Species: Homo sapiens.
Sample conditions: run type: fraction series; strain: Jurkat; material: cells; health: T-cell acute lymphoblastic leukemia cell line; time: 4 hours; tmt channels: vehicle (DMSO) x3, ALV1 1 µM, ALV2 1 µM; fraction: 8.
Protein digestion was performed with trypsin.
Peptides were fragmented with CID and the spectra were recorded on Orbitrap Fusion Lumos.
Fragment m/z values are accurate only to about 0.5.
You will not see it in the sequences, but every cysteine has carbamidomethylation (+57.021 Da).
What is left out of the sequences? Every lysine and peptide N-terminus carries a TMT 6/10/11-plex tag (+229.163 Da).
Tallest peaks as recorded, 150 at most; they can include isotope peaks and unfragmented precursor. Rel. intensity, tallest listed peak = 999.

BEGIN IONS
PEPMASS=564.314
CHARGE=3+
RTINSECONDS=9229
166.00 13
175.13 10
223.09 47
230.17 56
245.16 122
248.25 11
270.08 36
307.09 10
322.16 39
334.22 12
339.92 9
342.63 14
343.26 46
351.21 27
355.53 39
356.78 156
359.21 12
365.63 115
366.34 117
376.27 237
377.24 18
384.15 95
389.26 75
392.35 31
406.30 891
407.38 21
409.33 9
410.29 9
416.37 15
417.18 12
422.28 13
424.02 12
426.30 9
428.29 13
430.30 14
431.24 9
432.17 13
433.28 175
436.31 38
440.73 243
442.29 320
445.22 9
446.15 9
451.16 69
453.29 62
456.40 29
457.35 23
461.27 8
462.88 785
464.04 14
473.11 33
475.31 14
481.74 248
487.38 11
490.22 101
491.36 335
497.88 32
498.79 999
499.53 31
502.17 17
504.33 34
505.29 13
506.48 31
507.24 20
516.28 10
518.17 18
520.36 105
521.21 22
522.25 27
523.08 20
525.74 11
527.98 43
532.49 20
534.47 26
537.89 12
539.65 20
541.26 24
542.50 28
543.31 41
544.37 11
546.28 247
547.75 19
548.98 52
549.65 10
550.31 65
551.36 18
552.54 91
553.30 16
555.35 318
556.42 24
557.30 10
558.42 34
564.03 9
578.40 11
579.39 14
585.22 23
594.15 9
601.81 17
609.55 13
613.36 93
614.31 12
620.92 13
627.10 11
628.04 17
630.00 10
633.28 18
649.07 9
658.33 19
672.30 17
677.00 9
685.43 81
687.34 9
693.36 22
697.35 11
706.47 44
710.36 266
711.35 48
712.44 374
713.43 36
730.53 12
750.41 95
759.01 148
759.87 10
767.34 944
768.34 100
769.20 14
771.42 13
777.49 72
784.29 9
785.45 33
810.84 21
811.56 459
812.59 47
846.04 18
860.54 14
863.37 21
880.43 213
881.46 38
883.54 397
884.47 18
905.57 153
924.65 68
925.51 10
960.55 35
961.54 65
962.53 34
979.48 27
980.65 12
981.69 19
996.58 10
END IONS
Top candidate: NIVGVVLGCNNFR
Reliability: 0.99
Alternative assignments: none
PTMs: only the fixed ones; Molecular formula: C71[13C]4H124N21[15N]O20S; Theoretical neutral mass: 1689.9187 Da; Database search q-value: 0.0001; Protein: Methionine synthase (MTR, Q99707); Position in protein: 790-802; Species: Homo sapiens; Measured neutral mass: 1689.920 Da
Interpreted peaks:
322.16	y2
436.31	y3
550.31	y4
710.36	y5
767.34	y6
384.15	y6(2+)
880.43	y7
440.73	y7(2+)
979.48	y8
490.22	y8(2+)
613.36	b4
712.44	b5
356.78	b5(2+)
811.56	b6
406.30	b6(2+)
924.65	b7
462.88	b7(2+)
491.36	b8(2+)
685.43	b11(2+)
759.01	b12(2+)
551.36	y4 isotope
614.31	b4 isotope
711.35	y5 isotope
713.43	b5 isotope
768.34	y6 isotope
812.59	b6 isotope
881.46	y7 isotope
925.51	b7 isotope
980.65	y8 isotope